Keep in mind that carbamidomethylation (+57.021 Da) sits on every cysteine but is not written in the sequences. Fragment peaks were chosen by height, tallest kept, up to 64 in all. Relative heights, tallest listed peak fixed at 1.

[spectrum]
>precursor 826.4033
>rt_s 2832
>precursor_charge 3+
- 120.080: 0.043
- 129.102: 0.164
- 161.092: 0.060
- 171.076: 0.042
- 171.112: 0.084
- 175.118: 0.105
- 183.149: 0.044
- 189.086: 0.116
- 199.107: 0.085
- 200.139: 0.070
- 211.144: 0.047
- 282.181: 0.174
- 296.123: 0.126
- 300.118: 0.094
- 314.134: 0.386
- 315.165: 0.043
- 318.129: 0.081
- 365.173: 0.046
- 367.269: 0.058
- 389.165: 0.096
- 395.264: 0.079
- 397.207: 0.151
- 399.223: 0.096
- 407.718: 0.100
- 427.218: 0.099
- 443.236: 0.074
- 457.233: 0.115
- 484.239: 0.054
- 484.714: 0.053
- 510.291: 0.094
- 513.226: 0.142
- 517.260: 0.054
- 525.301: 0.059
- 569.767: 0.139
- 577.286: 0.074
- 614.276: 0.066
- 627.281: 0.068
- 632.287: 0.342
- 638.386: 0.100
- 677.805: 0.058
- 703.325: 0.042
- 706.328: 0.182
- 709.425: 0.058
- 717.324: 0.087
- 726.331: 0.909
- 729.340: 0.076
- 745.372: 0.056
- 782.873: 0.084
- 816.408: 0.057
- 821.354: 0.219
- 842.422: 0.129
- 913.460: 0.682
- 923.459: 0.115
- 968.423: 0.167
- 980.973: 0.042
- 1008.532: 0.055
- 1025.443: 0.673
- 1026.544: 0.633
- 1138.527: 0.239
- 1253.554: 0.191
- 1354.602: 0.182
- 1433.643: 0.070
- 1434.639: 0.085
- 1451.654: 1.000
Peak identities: 120.080 imm(F); 161.092 a2; 171.076 b2-H2O; 171.112 internal LG; 175.118 y1; 183.149 internal PI-CO; 189.086 b2; 199.107 internal PT; 200.139 internal AK; 211.144 internal PI; 282.181 internal PIA; 296.123 internal PTD-H2O; 300.118 b3-H2O; 314.134 internal PTD; 315.165 internal AKD; 318.129 b3; 365.173 b7²⁺; 389.165 b4; 395.264 internal PIAI; 397.207 internal DPIA; 427.218 internal IPTD; 457.233 b9²⁺; 484.239 internal PTDLG; 484.714 y7²⁺; 513.226 y8²⁺; 517.260 b5; 569.767 y9²⁺; 577.286 y4; 614.276 b6-H2O; 627.281 y10²⁺; 632.287 b6; 677.805 y11²⁺; 706.328 y5; 717.324 y12-H2O²⁺; 726.331 y12²⁺; 729.340 b7; 782.873 y13²⁺; 821.354 y6; 842.422 b8; 913.460 b9; 923.459 y16²⁺; 968.423 y7; 980.973 y17²⁺; 1008.532 b10-H2O; 1025.443 y8; 1026.544 b10; 1138.527 y9; 1253.554 y10; 1354.602 y11; 1433.643 y12-H2O; 1434.639 y12-NH3; 1451.654 y12
Likeliest peptide: TSEAKDPIAIPTDLGFDENCKR (prob. 0.99)
Modifications: only the fixed ones | Formula: C105H169N29O38S | Calculated mass: 2476.1904 Da | Mass error: -0.9 ppm

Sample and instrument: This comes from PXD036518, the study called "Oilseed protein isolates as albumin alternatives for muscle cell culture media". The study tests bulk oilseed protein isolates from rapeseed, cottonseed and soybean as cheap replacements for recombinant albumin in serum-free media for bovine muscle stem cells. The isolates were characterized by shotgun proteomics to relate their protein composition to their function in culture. Sample details: organism: Brassica napus; material: rapeseed protein isolate; extract: alkaline extraction, acid precipitation, soluble at pH 7.2, ultrafiltration 3 kDa. Digestion was done with trypsin. Tandem mass spectra were obtained on Orbitrap Exploris 480 by means of HCD fragmentation.